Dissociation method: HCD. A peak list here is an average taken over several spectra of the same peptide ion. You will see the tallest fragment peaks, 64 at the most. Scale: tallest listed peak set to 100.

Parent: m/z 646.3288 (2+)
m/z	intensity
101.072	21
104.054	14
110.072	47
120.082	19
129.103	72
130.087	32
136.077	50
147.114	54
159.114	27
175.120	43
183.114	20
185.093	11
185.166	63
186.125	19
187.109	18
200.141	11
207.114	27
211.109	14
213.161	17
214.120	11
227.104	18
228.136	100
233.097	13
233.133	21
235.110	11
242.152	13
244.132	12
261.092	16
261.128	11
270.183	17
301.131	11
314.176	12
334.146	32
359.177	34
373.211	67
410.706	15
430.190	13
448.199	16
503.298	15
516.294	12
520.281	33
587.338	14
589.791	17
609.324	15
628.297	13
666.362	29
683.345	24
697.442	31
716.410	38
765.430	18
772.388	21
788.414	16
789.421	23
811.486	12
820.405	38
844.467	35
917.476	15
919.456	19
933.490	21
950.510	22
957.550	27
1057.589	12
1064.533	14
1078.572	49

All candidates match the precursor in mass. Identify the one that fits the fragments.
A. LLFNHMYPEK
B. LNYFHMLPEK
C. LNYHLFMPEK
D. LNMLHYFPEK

Select D (LNMLHYFPEK). Matching b and y ions: 4 for A, 6 for B, 7 for C and 14 for D.

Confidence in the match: 99%
Peaks accounted for: 104.054 [Imm-M], 110.072 [Imm-H], 120.082 [Imm-F], 129.103 [y1-H2O], 130.087 [y1-NH3], 136.077 [Imm-Y], 147.114 [y1], 200.141 [a2], 211.109 [b2-NH3], 227.104 [PE internal], 228.136 [b2], 301.131 [HY internal], 359.177 [b3], 373.211 [y3], 410.706 [y6^2], 448.199 [HYF internal], 520.281 [y4], 589.791 [y9^2], 609.324 [b5], 683.345 [y5], 772.388 [b6], 820.405 [y6], 919.456 [b7], 933.490 [y7], 1064.533 [y8]